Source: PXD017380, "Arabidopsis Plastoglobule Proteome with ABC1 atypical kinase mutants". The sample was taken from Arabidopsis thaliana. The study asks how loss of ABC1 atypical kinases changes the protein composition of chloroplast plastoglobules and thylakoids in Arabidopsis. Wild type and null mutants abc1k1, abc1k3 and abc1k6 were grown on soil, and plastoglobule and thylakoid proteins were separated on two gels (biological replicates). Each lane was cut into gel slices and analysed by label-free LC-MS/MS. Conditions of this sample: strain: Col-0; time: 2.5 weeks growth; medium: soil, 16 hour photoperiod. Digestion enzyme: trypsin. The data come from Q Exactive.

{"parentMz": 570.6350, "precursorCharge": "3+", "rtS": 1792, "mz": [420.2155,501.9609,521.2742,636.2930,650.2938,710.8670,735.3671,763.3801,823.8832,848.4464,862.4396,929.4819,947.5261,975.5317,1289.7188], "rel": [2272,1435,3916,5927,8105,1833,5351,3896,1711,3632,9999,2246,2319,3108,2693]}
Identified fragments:
- 420.2155: y(4)
- 521.2742: y(5) +T
- 636.2930: y(6) +D
- 735.3671: y(7) +V
- 848.4464: y(8) +I
- 947.5261: y(9) +V
- 650.2938: b(5)
- 763.3801: b(6) +I
- 862.4396: b(7) +V
- 975.5317: b(8) +I
Possible identities:
* SRYNEIVIVDTASSR (99%)
Mods: none
Calculated monoisotopic mass: 1708.8744 Da
Precursor mass error: +5.1 ppm
Explained intensity: 83%
Bonds covered: 7 of 14
Order not shown by the fragments: S1-E5, A12-R15